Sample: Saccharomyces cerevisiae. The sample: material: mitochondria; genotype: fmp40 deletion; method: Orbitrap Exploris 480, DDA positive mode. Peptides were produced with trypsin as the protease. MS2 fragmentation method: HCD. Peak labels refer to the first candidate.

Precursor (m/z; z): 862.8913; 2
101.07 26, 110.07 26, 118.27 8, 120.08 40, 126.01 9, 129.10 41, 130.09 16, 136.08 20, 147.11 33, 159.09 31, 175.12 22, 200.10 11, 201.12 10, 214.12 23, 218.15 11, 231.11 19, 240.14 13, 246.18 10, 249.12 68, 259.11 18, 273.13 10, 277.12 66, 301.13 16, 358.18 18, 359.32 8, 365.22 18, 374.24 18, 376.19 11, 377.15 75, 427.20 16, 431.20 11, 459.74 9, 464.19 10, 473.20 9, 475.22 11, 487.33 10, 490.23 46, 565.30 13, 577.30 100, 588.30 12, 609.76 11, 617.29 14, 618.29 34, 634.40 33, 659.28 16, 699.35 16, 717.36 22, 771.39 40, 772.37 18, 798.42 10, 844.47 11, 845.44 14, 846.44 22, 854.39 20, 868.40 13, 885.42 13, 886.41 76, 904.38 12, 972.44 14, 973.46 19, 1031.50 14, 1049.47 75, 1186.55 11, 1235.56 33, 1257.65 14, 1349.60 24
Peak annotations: 577.30 y_5 | 886.41 y_8 | 1049.47 y_9 | 249.12 a_2 | 277.12 b_2 | 490.23 b_4 | 129.10 y_1-H2O | 120.08 imm(F) | 771.39 y_7 | 147.11 y_1 | 1235.56 y_10 | 159.09 imm(W) | 110.07 imm(H) | 1349.60 y_11 | 214.12 int. VN | 854.39 precursor-NH3++ | 136.08 imm(Y) | 259.11 b_2-H2O | 365.22 y_3 | 358.18 b_3-H2O | 301.13 int. NW | 130.09 y_1-NH3 | 659.28 b_5-NH3 | 868.40 y_8-H2O | 376.19 b_3 | 218.15 y_2 | 431.20 int. PDFA | 609.76 y_10-NH3++ | 273.13 int. NW-CO | 201.12 y_2-NH3 | 473.20 b_4-NH3
Plausible peptides:
1) EFVNWYN[Deamidated]GHPDFAK (confident)
Elemental formula: C82H105N19O23 | Theoretical neutral mass: 1723.7631 Da | Matched intensity: 62% | Bonds covered: 10 of 13 | Source protein: Probable NADPH:adrenodoxin oxidoreductase, mitochondrial (ARH1, P48360) | Location: 144-157 | Species: Saccharomyces cerevisiae | Neutral mass: 1723.768 Da